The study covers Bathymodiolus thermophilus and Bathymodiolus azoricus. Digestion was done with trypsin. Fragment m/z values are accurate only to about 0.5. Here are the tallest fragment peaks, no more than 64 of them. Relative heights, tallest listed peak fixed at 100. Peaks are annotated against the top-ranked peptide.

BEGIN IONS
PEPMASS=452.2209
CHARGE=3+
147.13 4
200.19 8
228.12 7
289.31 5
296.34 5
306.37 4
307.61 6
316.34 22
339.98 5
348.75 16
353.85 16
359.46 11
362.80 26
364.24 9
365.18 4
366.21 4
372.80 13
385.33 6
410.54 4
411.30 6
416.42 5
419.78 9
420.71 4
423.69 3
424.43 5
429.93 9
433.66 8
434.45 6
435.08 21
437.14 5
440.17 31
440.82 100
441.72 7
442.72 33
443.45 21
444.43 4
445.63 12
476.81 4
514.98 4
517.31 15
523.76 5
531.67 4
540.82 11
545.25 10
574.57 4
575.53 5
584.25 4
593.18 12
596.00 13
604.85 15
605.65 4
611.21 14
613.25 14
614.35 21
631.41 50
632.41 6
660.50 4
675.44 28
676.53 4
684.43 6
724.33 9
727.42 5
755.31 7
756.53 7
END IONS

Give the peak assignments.
- y1, 147.13
- y4, 517.31
- y5, 631.41
- y5++, 316.34
- y6++, 372.80
- y9++, 545.25
- y10++, 613.25
- b5, 611.21
- b6, 724.33
- b6++, 362.80
- b7++, 419.78
- b8++, 476.81
- b9++, 540.82
- y8-H2O++, 442.72
- b6-H2O++, 353.85
- b10-H2O++, 596.00
- y5 isotope, 632.41

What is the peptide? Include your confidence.
EHWSALNNQQK
Probability correct: 0.99
Could also be: nothing close